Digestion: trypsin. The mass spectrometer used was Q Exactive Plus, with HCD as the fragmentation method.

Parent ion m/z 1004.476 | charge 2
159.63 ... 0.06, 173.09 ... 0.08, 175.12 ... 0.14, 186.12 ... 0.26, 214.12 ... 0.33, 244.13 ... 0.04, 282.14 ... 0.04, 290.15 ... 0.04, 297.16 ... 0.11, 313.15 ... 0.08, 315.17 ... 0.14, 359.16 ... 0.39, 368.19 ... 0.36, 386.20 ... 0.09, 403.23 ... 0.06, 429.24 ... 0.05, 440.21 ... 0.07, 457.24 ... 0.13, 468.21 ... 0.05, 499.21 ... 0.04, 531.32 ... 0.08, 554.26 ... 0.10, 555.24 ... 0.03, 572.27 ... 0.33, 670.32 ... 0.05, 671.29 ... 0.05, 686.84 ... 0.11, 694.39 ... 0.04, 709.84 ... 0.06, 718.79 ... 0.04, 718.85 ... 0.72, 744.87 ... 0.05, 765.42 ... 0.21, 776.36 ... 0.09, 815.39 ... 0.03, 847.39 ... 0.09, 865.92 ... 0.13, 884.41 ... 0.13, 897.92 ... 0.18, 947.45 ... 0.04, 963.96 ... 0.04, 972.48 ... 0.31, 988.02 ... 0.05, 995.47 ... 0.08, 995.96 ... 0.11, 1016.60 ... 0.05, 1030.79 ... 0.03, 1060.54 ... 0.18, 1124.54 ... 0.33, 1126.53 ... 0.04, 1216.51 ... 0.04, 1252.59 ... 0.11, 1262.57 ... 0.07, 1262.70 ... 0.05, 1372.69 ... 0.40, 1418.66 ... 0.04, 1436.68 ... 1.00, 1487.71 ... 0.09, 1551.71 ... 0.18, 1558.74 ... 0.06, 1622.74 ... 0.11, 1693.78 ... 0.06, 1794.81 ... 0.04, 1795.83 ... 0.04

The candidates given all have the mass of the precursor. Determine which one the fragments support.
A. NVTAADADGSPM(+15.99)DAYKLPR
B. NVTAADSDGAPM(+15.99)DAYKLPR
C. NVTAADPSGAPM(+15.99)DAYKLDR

Best fit: C

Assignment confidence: 0.99
Peak labels: TA internal (173.09), y1 (175.12), a2 (186.12), b2 (214.12), TAA internal (244.13), y2 (290.15), b3-18 (297.16), PSGA internal (313.15), b3 (315.17), TAAD internal (359.16), b4-18 (368.19), b4 (386.20), y3 (403.23), a5 (429.24), b5-17 (440.21), b5 (457.24), y4 (531.32), b6-18 (554.26), b6-17 (555.24), b6 (572.27), y12^2 (670.32), y13-64^2 (686.84), y5 (694.39), y13-18^2 (709.84), y13^2 (718.85), y6 (765.42), y14^2 (776.36), y16-64^2 (815.39), y16^2 (847.39), y17-64^2 (865.92), b10 (884.41), y17^2 (897.92), y18^2 (947.45), p-64^2 (972.48), p-18^2 (995.47), p-17^2 (995.96), y9-64 (1060.54), y9 (1124.54), y11 (1252.59), y13-64 (1372.69), y13-18 (1418.66), y13 (1436.68), y14-64 (1487.71), y14 (1551.71), y15-64 (1558.74), y15 (1622.74), y16 (1693.78), y17 (1794.81)